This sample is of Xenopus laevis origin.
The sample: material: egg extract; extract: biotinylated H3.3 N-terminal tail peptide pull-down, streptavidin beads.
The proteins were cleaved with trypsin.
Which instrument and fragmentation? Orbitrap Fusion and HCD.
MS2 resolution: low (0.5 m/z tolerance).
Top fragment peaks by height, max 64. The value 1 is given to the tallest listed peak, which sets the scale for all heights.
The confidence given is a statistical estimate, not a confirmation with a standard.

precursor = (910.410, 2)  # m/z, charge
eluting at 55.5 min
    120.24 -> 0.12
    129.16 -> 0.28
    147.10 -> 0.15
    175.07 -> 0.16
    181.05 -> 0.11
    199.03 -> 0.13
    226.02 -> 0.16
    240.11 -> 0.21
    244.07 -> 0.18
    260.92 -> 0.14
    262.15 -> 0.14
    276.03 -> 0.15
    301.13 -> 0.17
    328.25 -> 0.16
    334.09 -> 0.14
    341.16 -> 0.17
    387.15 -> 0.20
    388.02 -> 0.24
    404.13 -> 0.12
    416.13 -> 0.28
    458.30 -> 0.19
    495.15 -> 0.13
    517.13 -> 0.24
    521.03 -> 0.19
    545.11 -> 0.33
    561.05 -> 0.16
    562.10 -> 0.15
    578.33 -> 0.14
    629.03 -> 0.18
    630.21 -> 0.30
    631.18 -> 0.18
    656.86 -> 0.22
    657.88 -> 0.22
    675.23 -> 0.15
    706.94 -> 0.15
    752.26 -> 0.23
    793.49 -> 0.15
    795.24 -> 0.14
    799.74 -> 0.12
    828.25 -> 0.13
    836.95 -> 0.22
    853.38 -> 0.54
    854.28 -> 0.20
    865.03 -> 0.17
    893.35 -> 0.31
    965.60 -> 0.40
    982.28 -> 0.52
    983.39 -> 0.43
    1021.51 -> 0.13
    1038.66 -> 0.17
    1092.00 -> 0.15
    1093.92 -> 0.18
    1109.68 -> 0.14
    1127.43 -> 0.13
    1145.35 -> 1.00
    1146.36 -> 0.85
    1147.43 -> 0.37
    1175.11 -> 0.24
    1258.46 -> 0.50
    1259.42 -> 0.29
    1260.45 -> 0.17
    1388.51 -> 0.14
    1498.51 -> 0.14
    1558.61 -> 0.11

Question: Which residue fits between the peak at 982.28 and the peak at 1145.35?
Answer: Observed difference: 163.07. Matching residue: tyrosine (Y). Residue mass: 163.06.

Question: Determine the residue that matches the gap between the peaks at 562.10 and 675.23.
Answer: It works out to 113.13, which fits leucine or isoleucine (L/I) (residue mass 113.08).

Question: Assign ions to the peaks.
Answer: {"147.10": "y1", "244.07": "b3-H2O", "262.15": "b3", "276.03": "y2", "301.13": "b4-H2O", "387.15": "y3-NH3", "404.13": "y3", "416.13": "b5-NH3", "545.11": "b6-NH3", "562.10": "b6", "630.21": "y10²⁺", "675.23": "b7", "752.26": "y6", "853.38": "y7 or y14²⁺", "982.28": "y8", "1127.43": "y9-H2O", "1145.35": "y9", "1146.36": "y9 M+1", "1258.46": "y10", "1259.42": "y10 M+1", "1388.51": "a13", "1558.61": "y13"}

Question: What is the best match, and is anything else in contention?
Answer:
  GGFGNEIYETNSFQEK | 99%

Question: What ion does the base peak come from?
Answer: The identity of the m/z 1145.35 peak is y9: the last 9 residues (YETNSFQEK), charge 1+.

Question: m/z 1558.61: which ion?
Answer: m/z 1558.61 is y13: the last 13 residues (GNEIYETNSFQEK), charge 1+.

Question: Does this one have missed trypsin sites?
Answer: Count: 0.